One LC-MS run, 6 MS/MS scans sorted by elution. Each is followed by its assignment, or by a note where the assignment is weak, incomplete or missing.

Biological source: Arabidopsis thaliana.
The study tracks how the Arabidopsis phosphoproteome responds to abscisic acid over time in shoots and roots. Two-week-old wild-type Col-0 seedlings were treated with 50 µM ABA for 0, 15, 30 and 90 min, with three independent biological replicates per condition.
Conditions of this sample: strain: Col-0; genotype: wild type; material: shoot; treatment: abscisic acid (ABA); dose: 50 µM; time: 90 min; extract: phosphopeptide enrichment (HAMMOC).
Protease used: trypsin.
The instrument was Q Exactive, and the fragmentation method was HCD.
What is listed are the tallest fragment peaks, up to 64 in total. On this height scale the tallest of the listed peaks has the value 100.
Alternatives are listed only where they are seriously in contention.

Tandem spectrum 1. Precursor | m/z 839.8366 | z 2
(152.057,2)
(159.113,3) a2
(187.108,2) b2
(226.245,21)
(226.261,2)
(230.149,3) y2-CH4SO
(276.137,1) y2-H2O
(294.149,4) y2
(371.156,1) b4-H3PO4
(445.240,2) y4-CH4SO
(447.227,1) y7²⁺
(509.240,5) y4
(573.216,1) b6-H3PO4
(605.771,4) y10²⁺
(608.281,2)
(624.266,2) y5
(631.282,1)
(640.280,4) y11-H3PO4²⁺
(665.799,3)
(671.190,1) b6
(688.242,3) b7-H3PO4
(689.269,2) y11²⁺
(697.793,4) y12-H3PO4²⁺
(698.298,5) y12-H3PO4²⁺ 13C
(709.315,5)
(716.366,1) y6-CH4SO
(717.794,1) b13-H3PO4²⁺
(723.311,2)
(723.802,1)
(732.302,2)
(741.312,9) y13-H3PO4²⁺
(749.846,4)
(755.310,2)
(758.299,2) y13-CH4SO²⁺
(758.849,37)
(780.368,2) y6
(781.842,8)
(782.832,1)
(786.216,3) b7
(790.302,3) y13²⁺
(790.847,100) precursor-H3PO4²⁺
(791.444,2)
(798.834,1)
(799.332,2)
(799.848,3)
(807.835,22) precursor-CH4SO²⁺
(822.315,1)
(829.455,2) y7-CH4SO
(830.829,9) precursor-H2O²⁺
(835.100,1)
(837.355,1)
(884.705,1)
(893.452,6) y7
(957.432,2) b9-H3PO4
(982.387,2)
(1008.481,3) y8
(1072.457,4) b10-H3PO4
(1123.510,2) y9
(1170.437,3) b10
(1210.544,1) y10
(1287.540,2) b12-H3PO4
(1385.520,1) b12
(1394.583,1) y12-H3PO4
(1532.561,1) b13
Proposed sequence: VSDS(ph)SDDLRDSQM(ox)K
Estimated probability: 99%
Lower-ranked matches: nothing close

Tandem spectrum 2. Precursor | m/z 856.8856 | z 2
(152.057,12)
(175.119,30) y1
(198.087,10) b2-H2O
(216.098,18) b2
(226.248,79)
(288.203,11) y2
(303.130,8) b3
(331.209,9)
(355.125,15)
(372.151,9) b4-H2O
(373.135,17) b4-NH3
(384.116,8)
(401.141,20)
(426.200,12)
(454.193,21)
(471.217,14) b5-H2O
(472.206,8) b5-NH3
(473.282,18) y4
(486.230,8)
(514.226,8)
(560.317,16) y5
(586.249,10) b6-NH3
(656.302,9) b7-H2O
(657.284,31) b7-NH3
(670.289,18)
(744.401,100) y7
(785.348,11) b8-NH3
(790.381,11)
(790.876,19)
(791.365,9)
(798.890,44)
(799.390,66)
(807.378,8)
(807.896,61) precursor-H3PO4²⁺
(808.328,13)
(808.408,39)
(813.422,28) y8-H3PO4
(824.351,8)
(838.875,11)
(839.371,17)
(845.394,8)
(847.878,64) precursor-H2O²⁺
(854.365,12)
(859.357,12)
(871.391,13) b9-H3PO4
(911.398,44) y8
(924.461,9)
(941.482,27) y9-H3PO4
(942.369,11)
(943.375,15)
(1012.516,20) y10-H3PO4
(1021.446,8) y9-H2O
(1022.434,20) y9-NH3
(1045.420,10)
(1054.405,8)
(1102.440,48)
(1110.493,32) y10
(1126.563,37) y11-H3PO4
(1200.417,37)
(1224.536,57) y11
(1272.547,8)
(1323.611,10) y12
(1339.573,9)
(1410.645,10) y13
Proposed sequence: QSSSVNAQS(ph)PSSGQLR
Estimated probability: 98%
Lower-ranked matches: nothing close

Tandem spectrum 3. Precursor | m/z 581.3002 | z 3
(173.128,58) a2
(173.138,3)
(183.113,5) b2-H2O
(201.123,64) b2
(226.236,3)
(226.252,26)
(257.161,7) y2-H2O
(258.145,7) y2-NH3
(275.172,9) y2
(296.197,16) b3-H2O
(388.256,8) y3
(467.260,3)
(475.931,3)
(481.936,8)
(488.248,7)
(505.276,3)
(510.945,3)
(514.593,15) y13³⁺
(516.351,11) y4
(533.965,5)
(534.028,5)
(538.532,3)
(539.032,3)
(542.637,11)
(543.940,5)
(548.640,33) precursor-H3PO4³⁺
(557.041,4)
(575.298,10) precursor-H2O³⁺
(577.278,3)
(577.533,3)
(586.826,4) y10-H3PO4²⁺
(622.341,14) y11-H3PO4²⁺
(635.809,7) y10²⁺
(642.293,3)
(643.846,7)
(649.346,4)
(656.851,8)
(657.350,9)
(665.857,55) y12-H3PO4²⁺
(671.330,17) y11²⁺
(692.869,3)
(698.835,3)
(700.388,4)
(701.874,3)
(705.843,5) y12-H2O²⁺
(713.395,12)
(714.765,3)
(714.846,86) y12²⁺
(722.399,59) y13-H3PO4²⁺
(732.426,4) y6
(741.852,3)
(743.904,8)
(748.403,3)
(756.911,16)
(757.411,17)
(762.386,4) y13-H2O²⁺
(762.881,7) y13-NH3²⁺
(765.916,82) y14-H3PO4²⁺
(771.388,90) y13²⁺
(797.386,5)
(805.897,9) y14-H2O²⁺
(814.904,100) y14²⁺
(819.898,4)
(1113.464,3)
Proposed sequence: ISLSANRTS(ph)TDKLQK
Estimated probability: 70%
Lower-ranked matches: ISLSANRT(ph)STDKLQK (prob. 25%)

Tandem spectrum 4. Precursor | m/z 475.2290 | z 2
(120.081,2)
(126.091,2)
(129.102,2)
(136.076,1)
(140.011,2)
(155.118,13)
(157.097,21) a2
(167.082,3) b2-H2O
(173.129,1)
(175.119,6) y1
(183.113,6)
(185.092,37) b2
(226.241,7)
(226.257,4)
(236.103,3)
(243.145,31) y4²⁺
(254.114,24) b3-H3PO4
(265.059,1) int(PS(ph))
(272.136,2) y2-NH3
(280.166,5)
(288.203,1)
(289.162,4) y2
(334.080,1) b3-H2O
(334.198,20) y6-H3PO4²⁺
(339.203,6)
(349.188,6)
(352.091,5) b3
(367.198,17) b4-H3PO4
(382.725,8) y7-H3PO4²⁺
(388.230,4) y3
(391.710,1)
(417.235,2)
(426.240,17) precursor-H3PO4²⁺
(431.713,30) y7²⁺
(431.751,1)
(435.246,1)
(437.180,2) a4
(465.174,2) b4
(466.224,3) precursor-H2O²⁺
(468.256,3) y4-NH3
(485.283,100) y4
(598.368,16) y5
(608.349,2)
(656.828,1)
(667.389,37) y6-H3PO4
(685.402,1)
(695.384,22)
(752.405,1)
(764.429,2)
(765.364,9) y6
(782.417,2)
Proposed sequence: SPS(ph)LPVNR
Estimated probability: 99%
Lower-ranked matches: nothing close

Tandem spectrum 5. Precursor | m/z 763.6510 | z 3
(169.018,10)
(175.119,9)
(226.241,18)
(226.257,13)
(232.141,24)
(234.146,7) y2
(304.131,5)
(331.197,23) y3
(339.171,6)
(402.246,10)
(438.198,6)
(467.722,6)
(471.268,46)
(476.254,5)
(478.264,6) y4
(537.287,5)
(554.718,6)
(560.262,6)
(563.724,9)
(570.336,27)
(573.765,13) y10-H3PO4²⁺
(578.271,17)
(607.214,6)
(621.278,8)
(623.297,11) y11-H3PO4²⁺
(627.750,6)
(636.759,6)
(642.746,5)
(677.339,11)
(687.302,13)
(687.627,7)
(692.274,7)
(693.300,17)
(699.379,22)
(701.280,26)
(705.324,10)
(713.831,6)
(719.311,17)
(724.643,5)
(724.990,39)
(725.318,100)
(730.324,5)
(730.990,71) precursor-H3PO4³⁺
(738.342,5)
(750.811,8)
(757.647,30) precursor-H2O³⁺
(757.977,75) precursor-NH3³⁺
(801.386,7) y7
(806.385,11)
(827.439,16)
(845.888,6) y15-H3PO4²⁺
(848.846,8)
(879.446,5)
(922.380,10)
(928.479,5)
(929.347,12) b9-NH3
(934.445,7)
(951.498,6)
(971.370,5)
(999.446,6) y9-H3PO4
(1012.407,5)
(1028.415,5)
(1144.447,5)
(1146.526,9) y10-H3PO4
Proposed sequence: QGDAEKDSDVFS(ph)EGHEFPSK
Estimated probability: 90%
Lower-ranked matches: nothing close

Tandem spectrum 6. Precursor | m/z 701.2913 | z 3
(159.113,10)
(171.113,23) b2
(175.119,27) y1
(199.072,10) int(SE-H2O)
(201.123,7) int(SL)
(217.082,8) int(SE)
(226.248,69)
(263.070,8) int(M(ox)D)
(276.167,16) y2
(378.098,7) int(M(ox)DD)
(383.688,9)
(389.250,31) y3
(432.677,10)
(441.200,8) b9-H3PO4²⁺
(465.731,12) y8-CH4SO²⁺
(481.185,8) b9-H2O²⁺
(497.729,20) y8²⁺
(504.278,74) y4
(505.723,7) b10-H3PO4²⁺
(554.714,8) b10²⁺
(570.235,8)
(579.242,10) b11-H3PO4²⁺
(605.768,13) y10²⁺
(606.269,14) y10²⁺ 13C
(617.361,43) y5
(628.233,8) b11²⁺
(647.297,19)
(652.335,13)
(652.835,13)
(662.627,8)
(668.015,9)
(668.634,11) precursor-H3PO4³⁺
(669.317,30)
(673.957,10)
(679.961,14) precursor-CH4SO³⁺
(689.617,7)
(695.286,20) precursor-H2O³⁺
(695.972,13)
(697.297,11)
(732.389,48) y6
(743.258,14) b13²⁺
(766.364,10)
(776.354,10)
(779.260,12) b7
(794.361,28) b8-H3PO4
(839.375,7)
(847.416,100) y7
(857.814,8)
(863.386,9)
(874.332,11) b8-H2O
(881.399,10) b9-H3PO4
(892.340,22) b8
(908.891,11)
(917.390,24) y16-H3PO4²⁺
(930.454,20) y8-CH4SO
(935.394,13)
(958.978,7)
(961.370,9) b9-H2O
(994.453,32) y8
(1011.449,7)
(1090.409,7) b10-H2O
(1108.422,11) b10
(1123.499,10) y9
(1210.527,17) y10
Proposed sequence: AVGS(ph)HC(cam)SLSEM(ox)DDLDLTR
Estimated probability: 90%
Lower-ranked matches: AVGSHC(cam)S(ph)LSEM(ox)DDLDLTR (prob. 10%)